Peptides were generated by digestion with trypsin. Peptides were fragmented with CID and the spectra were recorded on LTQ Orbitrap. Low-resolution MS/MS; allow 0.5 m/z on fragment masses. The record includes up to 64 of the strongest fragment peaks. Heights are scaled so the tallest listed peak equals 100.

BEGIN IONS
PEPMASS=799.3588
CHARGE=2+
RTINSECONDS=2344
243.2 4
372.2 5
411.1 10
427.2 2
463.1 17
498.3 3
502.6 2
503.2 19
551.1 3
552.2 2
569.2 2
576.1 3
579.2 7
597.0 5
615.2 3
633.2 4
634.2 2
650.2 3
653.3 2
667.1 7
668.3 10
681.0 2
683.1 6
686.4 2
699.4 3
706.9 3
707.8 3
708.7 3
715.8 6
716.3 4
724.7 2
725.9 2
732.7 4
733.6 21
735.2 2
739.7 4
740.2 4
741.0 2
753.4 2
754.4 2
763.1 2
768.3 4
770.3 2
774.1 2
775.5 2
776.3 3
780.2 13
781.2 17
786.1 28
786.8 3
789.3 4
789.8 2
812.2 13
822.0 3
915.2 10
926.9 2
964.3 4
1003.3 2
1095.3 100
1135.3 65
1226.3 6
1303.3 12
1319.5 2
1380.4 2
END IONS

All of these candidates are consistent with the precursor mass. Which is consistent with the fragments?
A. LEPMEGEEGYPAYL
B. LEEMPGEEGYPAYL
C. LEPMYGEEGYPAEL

LEEMPGEEGYPAYL (B).

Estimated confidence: very high, 99%
Marked peaks:
  1095.3 y10
  1135.3 b10
  786.1 b7
  503.2 b4
  463.1 y4
  812.2 y7
  1303.3 b12
  915.2 b8
  683.1 y6
  1226.3 y11